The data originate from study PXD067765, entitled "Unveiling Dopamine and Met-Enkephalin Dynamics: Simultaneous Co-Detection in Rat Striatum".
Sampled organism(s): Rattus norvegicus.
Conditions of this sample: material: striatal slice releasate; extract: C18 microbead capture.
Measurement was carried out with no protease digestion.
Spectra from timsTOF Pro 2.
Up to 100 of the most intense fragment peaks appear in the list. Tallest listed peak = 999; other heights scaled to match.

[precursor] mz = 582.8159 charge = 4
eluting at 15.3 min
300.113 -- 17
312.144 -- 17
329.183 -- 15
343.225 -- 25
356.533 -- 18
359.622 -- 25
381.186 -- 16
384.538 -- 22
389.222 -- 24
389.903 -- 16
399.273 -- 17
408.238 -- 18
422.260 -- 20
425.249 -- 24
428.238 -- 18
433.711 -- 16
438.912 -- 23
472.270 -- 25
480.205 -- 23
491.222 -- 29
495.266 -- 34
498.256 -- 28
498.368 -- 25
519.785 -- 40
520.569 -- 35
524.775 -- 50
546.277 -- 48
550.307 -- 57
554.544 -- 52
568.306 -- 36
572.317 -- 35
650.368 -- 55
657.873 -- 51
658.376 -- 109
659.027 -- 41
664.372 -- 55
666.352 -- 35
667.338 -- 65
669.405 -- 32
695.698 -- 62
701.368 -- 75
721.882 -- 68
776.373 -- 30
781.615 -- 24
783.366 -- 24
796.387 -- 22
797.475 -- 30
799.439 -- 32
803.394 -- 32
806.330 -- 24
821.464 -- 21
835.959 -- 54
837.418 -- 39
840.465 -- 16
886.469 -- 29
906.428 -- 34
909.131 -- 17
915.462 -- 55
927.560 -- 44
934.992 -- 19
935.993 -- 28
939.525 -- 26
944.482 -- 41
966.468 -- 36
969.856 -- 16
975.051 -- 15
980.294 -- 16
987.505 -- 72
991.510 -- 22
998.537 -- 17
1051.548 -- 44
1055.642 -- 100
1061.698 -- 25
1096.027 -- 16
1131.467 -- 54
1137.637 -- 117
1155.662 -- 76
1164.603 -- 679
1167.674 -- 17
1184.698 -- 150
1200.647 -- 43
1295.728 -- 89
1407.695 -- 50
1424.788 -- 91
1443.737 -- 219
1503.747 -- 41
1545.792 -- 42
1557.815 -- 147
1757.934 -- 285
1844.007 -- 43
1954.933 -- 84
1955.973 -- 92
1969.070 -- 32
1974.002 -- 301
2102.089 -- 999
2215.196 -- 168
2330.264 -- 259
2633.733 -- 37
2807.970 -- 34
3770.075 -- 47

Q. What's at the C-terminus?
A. L/I, that is, leucine or isoleucine.

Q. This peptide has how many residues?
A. Peptide length = 19 residues.

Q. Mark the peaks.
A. 343.225 -> y5(2+); 554.544 -> y18(4+); 658.376 -> b6; 701.368 -> b12(2+); 721.882 -> y11(2+); 797.475 -> y6-NH3; 835.959 -> y13(2+); 886.469 -> b8; 927.560 -> y7; 934.992 -> y15-H2O(2+); 987.505 -> y16(2+); 1051.548 -> y17(2+); 1055.642 -> y8; 1167.674 -> y9-NH3; 1184.698 -> y9; 1295.728 -> y10-H2O; 1424.788 -> y11-H2O; 1557.815 -> y12; 1757.934 -> y14; 1955.973 -> y16-H2O; 1974.002 -> y16; 2102.089 -> y17; 2215.196 -> y18

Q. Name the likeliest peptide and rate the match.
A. ILKSESLDEEEKLELQRRL, probability 99%